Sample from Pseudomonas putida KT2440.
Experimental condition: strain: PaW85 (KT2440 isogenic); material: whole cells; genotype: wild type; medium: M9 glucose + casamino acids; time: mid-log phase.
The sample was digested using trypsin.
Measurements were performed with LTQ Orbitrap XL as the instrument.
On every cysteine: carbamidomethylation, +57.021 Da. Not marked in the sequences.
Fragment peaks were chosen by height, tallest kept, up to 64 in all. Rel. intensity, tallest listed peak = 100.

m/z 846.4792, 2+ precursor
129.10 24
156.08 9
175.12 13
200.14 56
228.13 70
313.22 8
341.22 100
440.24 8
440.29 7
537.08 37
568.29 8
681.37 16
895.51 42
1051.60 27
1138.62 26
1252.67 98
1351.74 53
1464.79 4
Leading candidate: NLLVNSGVTLLQGHAR
Probability correct: 99%
Also possible: n/a
Chemical formula: C73H126N24O22
Matched intensity: 88%
Bond coverage: 10 of 15
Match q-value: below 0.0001
Taxon: Pseudomonas putida
Observed mass: 1690.944 Da
Order not shown by the fragments: N1-L2, G7-V8, T9-L10, G13-A15
Fragment ions: 175.12 = y1, 200.14 = a2, 228.13 = b2, 313.22 = a3, 341.22 = b3, 440.24 = y4, 440.29 = b4, 568.29 = y5, 681.37 = y6, 895.51 = y8, 1051.60 = y10, 1138.62 = y11, 1252.67 = y12, 1351.74 = y13